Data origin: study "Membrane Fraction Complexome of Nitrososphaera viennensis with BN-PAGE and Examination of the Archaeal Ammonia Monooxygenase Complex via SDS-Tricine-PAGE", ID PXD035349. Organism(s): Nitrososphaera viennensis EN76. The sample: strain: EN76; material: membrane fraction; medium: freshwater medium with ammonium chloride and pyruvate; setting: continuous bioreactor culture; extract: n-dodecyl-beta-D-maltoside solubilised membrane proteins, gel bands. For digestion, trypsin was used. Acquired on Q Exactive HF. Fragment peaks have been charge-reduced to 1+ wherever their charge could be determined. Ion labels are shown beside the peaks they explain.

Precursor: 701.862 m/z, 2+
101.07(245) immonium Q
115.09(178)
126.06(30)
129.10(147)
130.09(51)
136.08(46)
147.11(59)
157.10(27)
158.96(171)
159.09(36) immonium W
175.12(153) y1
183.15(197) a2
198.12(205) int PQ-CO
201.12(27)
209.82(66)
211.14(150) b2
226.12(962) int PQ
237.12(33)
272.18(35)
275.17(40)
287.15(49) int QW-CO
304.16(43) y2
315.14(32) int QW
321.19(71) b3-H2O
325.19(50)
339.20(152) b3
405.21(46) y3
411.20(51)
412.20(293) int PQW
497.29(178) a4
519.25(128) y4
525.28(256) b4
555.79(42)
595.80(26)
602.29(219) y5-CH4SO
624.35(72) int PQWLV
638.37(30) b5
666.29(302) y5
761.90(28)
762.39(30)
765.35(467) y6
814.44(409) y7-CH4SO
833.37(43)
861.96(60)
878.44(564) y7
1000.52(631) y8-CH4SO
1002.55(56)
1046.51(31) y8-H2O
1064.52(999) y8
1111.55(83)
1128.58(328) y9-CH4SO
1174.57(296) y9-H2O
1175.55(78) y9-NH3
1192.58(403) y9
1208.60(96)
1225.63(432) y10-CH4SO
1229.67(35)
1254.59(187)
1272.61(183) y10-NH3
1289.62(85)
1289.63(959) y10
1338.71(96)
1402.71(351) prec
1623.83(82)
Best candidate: IPQWLVM[Oxidation]NTER
P(correct): 99%
PTMs: oxidation on M7; Formula: C62H99N17O18S; Source protein: tRNA (guanine(46)-N(7))-methyltransferase (NVIE_015460, A0A060HKM2); Position in protein: 193-203; Stretches of unproven order: none